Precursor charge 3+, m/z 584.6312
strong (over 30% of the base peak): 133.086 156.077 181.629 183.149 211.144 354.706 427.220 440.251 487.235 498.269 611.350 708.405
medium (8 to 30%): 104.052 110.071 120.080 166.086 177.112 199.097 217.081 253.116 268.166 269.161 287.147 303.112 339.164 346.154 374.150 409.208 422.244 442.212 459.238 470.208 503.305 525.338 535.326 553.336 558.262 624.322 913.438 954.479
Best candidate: MGNALPLTDMPLGTAIH (prob. 0.99)
Molecular formula: C76H126N20O23S2
Calculated mass: 1750.8746 Da
Precursor mass error: -1.6 ppm
Intensity explained: 74%
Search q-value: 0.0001
Neutral mass: 1750.872 Da
Termini: one end was not made by the enzyme
Identified fragments: y1 = 156.077 | y2 = 269.161 | y5 = 498.269 | y6 = 611.350 | y7 = 708.405 | y7^2 = 354.706 | y9 = 954.479 | b3 = 303.112 | b4 = 374.150 | b5 = 487.235 | b9 = 913.438 | y12-H2O^2 = 624.322 | b5-NH3 = 470.208 | a4 = 346.154 | a5 = 459.238 | int LP-CO = 183.149 | int LP = 211.144 | int TD = 217.081 | int PLG = 268.166 | int PLTD = 427.220 | int PLGTA = 440.251 | int PLGTAI = 553.336 | int PLTDM = 558.262 | imm M = 104.052 | imm H = 110.071

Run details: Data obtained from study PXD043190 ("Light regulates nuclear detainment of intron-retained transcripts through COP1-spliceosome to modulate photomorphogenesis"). The sample under study is from Arabidopsis thaliana. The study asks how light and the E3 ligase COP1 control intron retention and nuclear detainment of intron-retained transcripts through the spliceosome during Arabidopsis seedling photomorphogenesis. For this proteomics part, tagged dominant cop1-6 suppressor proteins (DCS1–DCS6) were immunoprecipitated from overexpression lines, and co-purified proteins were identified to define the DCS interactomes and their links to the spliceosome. Sample conditions: genotype: DCS1 overexpression (YFP tag); treatment: immunoprecipitation bait DCS1 (YFP tag). The protease here was trypsin. Tandem mass spectra were obtained on Orbitrap Fusion by means of HCD fragmentation.